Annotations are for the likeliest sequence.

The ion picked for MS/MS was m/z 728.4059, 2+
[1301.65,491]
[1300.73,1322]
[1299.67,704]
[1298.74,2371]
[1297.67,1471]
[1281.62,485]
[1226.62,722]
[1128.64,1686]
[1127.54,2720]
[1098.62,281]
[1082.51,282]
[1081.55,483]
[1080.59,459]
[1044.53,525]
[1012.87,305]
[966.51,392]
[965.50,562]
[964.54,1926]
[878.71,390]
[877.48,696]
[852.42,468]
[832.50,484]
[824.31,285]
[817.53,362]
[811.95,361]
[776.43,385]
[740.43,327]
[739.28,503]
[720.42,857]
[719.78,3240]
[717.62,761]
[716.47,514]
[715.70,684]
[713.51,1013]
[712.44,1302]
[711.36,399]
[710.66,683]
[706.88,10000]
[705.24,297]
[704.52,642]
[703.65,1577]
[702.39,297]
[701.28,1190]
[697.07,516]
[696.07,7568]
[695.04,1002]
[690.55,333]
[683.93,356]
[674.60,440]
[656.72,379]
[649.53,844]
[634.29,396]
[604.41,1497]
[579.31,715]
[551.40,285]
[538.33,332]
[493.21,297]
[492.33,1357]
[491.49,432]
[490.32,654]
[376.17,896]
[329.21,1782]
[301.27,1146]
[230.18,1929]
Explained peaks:
- 376.17: y1 +K[TMT6plex]
- 490.32: y2 +N
- 604.41: y3 +N
- 877.48: y5 +C[Carbamidomethyl]L
- 964.54: y6 +S
- 1127.54: y7 +Y
- 329.21: b1 +[TMT6plex]-V
- 492.33: b2 +Y
- 579.31: b3 +S
- 739.28: b4 +C[Carbamidomethyl]
- 852.42: b5 +L
- 966.51: b6 +N
- 1080.59: b7 +N
- 301.27: a1
- 551.40: a3
- 711.36: a4
- 719.78: p-H2O 2+
- 493.21: b2 M+1
- 965.50: y6 M+1
- 1128.64: y7 M+1
Interpretation: [TMT6plex]-VYSC[Carbamidomethyl]LNNK[TMT6plex] 0.99
Modifications: a TMT 6/10/11-plex tag on the N-terminus, carbamidomethylation on C4 and a TMT 6/10/11-plex tag on K8; Elemental formula: C58[13C]8H108N14[15N]2O18S; Theoretical neutral mass: 1454.7957 Da; Cleavages seen: 7 of 7; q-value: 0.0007; Source protein: Telomere-associated protein RIF1 (RIF1, Q5UIP0); Residues: 877-884; Taxon: Homo sapiens; Stretches of unproven order: none

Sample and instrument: The sample analysed here came from Homo sapiens. The protein sample was treated with trypsin for digestion. Spectra were recorded on Orbitrap Fusion using CID fragmentation. Fragments were measured at unit resolution, so match them within 0.5 m/z.